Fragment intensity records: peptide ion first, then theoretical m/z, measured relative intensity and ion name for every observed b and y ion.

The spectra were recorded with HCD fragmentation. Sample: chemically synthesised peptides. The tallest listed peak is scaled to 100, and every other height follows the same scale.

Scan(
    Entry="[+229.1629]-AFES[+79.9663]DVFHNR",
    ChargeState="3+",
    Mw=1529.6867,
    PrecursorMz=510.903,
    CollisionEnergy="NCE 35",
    ions=[(175.119, 19, "y1"), (213.614, 46, "y3^2+"), (287.148, 50, "y4^2+"), (289.162, 36, "y2"), (301.207, 14, "b1"), (336.682, 19, "y5^2+"), (394.196, 1, "y6^2+"), (426.221, 100, "y3"), (448.276, 29, "b2"), (573.289, 96, "y4"), (577.318, 7, "b3"), (672.358, 9, "y5"), (859.344, 3, "b5"), (958.412, 2, "b6")]
)

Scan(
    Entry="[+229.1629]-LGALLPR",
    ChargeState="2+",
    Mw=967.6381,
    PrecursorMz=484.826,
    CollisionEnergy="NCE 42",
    ions=[(175.119, 42, "y1"), (272.172, 40, "y2"), (285.192, 1, "y5^2+"), (343.254, 16, "b1"), (385.256, 8, "y3"), (400.276, 21, "b2"), (471.313, 100, "b3"), (498.340, 6, "y4"), (569.377, 4, "y5"), (584.397, 92, "b4"), (626.398, 27, "y6"), (697.481, 21, "b5")]
)

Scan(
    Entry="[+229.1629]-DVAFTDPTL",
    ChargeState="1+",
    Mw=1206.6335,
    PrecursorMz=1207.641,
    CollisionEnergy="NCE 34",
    ions=[(233.150, 2, "y2"), (330.202, 8, "y3"), (345.197, 39, "b1"), (444.266, 38, "b2"), (445.229, 1, "y4"), (515.303, 59, "b3"), (662.371, 36, "b4"), (763.419, 18, "b5"), (878.446, 100, "b6"), (975.498, 2, "b7"), (1076.546, 2, "b8")]
)

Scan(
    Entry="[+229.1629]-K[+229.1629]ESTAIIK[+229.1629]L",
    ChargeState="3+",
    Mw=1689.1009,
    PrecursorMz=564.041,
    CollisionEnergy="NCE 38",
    ions=[(132.102, 4, "y1"), (294.218, 14, "b1^2+"), (358.739, 32, "b2^2+"), (402.255, 21, "b3^2+"), (452.779, 36, "b4^2+"), (488.297, 100, "b5^2+"), (489.360, 59, "y2"), (544.839, 88, "b6^2+"), (601.381, 34, "b7^2+"), (602.444, 48, "y3"), (715.528, 21, "y4"), (786.565, 16, "y5"), (803.503, 5, "b3"), (887.613, 9, "y6"), (904.550, 4, "b4"), (974.645, 9, "y7"), (975.588, 18, "b5"), (1088.672, 16, "b6"), (1103.687, 7, "y8"), (1201.756, 9, "b7")]
)

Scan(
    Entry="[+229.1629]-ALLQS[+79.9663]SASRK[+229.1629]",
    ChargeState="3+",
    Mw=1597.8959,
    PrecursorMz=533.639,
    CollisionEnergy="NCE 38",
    ions=[(266.692, 7, "y2^2+"), (301.207, 60, "b1"), (310.208, 14, "y3^2+"), (345.727, 14, "y4^2+"), (376.276, 98, "y1"), (389.243, 90, "y5^2+"), (414.291, 89, "b2"), (527.375, 100, "b3"), (655.434, 22, "b4")]
)

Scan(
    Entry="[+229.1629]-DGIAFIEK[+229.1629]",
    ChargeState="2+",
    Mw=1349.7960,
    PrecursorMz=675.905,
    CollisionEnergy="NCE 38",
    ions=[(345.197, 78, "b1"), (376.276, 93, "y1"), (402.219, 76, "b2"), (505.318, 80, "y2"), (515.303, 100, "b3"), (586.340, 95, "b4"), (618.402, 56, "y3"), (733.408, 88, "b5"), (765.471, 51, "y4"), (836.508, 71, "y5"), (846.492, 44, "b6"), (949.592, 8, "y6"), (975.535, 30, "b7"), (1006.613, 35, "y7")]
)

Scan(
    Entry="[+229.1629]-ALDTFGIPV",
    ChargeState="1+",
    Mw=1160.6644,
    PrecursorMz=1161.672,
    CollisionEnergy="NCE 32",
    ions=[(215.139, 4, "y2"), (301.207, 10, "b1"), (414.291, 8, "b2"), (529.318, 35, "b3"), (630.366, 17, "b4"), (777.434, 18, "b5"), (834.456, 100, "b6"), (947.540, 51, "b7")]
)

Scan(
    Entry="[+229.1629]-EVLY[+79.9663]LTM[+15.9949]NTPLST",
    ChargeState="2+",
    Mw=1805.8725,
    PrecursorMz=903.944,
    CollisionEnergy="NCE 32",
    ions=[(207.098, 10, "y2"), (320.182, 4, "y3"), (359.213, 12, "b1"), (417.234, 100, "y4"), (458.281, 22, "b2"), (518.282, 8, "y5"), (571.365, 29, "b3"), (814.395, 53, "b4"), (927.479, 53, "b5"), (1028.527, 37, "b6"), (1175.562, 20, "b7"), (1289.605, 22, "b8"), (1390.653, 22, "b9")]
)

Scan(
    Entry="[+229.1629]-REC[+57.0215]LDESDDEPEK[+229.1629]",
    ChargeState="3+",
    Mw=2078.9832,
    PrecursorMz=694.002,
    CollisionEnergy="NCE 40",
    ions=[(193.639, 4, "b1^2+"), (258.161, 5, "b2^2+"), (301.689, 24, "y3^2+"), (338.176, 8, "b3^2+"), (376.276, 76, "y1"), (386.271, 5, "b1"), (394.718, 2, "b4^2+"), (452.231, 95, "b5^2+"), (505.318, 53, "y2"), (515.314, 8, "b2"), (516.753, 18, "b6^2+"), (560.269, 6, "b7^2+"), (602.371, 100, "y3"), (617.782, 37, "b8^2+"), (675.296, 68, "b9^2+"), (731.414, 13, "y4"), (739.817, 10, "b10^2+"), (846.441, 7, "y5"), (903.456, 25, "b5"), (961.468, 6, "y6"), (1032.498, 6, "b6"), (1048.500, 6, "y7"), (1177.542, 4, "y8"), (1234.557, 9, "b8"), (1349.584, 21, "b9"), (1478.627, 4, "b10")]
)

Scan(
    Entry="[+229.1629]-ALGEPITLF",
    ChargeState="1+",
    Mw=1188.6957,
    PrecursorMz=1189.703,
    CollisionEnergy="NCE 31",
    ions=[(301.207, 17, "b1"), (380.218, 1, "y3"), (414.291, 21, "b2"), (471.313, 18, "b3"), (590.355, 8, "y5"), (600.355, 100, "b4"), (697.408, 19, "b5"), (810.492, 26, "b6"), (911.540, 23, "b7"), (1024.624, 12, "b8")]
)

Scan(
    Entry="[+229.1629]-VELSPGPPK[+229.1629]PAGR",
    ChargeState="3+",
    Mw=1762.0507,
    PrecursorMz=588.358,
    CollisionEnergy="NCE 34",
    ions=[(175.119, 22, "y1"), (232.140, 5, "y2"), (303.178, 2, "y3"), (329.239, 35, "b1"), (400.230, 41, "y4"), (427.774, 4, "y6^2+"), (458.281, 44, "b2"), (476.301, 48, "y7^2+"), (504.811, 9, "y8^2+"), (553.338, 100, "y9^2+"), (571.365, 40, "b3"), (596.854, 38, "y10^2+"), (653.396, 35, "y11^2+"), (658.397, 76, "b4"), (682.421, 59, "b9^2+"), (717.917, 39, "y12^2+"), (755.450, 2, "b5"), (757.488, 3, "y5"), (766.466, 6, "b11^2+"), (794.977, 25, "b12^2+"), (812.472, 44, "b6"), (854.541, 17, "y6"), (951.594, 8, "y7"), (1008.615, 8, "y8"), (1105.668, 21, "y9"), (1192.700, 6, "y10"), (1434.827, 1, "y12")]
)

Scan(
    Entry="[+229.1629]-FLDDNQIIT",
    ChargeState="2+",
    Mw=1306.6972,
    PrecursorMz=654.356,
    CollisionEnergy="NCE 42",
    ions=[(120.066, 3, "y1"), (233.150, 8, "y2"), (377.239, 47, "b1"), (490.323, 48, "b2"), (605.350, 75, "b3"), (720.377, 100, "b4"), (834.419, 63, "b5"), (962.478, 58, "b6"), (1075.562, 3, "b7")]
)

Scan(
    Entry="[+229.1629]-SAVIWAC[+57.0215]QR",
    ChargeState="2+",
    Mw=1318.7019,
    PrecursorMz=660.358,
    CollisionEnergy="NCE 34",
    ions=[(175.119, 55, "y1"), (303.178, 11, "y2"), (317.202, 41, "b1"), (388.239, 51, "b2"), (463.208, 9, "y3"), (487.308, 90, "b3"), (534.245, 19, "y4"), (600.392, 100, "b4"), (720.325, 31, "y5"), (786.471, 36, "b5"), (833.409, 30, "y6"), (857.508, 36, "b6"), (932.477, 19, "y7"), (1003.514, 18, "y8"), (1017.539, 8, "b7"), (1145.598, 8, "b8")]
)

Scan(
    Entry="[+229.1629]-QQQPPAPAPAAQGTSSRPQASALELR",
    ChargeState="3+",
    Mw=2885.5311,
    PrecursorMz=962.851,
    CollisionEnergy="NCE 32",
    ions=[(175.119, 10, "y1"), (288.203, 25, "y2"), (358.229, 15, "b1"), (486.287, 21, "b2"), (614.346, 66, "b3"), (711.399, 4, "b4"), (736.894, 2, "y14^2+"), (759.436, 1, "y7"), (800.924, 1, "y15^2+"), (836.442, 1, "y16^2+"), (879.489, 12, "b6"), (920.487, 7, "y18^2+"), (952.003, 4, "b17^2+"), (984.547, 9, "y9"), (1004.532, 19, "y20^2+"), (1040.051, 4, "y21^2+"), (1047.578, 7, "b8"), (1088.577, 19, "y22^2+"), (1137.104, 100, "y23^2+"), (1179.112, 2, "b22^2+"), (1201.133, 9, "y24^2+"), (1235.654, 2, "b23^2+"), (1265.162, 10, "y25^2+"), (1286.705, 3, "b11"), (1300.175, 15, "b24^2+"), (1356.717, 4, "b25^2+")]
)